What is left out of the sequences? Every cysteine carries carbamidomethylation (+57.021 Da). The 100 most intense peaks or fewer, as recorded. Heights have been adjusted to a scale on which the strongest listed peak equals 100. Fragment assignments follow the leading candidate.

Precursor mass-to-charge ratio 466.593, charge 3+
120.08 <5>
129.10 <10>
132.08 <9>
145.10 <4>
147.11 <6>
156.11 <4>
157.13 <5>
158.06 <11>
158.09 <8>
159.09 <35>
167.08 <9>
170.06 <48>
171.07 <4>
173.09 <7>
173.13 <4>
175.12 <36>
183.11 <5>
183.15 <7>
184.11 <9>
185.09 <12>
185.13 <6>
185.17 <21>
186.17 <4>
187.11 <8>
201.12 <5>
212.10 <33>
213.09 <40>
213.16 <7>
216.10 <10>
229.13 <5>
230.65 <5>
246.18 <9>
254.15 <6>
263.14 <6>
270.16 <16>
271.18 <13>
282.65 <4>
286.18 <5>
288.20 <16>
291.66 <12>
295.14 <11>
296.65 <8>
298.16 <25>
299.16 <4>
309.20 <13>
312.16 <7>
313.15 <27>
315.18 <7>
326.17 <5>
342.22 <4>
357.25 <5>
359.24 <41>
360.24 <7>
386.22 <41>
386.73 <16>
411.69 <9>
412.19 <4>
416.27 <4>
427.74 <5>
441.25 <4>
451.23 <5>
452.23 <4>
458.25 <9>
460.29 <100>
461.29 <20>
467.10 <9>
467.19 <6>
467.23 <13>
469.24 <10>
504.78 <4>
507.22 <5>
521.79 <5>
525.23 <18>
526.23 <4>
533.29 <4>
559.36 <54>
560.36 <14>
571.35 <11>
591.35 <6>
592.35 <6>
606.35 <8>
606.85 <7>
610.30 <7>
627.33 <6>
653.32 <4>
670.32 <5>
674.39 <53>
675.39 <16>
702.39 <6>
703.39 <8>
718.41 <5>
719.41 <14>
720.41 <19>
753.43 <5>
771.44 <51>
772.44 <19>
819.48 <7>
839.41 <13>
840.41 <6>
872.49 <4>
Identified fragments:
145.10,internal TA-CO
157.13,internal AL-CO
158.09,b2^2
159.09,imm(W)
173.09,internal TA
173.13,internal VT-CO
175.12,y1
183.11,internal VT-H2O
184.11,internal PN-CO
185.09,internal PD-CO
185.13,internal AL
201.12,internal VT
212.10,internal PN
213.09,internal PD
216.10,internal NT
230.65,y4^2
271.18,y2-NH3
286.18,internal TAL
288.20,y2
295.14,internal PNT-H2O
298.16,b2-NH3
299.16,b2-NH3 13C
312.16,internal PDV
313.15,internal PNT
315.18,b2
342.22,y3-NH3
359.24,y3
360.24,y3 13C
386.22,y7^2
386.73,y7^2 13C
411.69,b7-NH3^2
412.19,b7-NH3^2 13C
427.74,y8-H2O^2
441.25,internal KPNT
460.29,y4
461.29,y4 13C
525.23,internal PNTPD
526.23,internal PNTPD 13C
533.29,y10-H2O^2
559.36,y5
560.36,y5 13C
606.35,y11^2
606.85,y11^2 13C
610.30,b5-NH3
627.33,b5
674.39,y6
675.39,y6 13C
753.43,y7-H2O
771.44,y7
772.44,y7 13C
839.41,b7
840.41,b7 13C
872.49,y8
Proposed sequence: WKPNTPDVTALR [0.99]
Modified residues: none
Calculated mass: 1396.7463 Da
Matched intensity: 69%
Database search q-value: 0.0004
Taxon: Mytilus galloprovincialis
Measured neutral mass: 1396.757 Da

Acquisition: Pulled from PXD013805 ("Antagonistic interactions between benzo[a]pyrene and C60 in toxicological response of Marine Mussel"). The sample under study is from Mytilus galloprovincialis. Conditions of this sample: material: digestive gland. The digestion used trypsin. Spectra were acquired on LTQ Orbitrap Velos.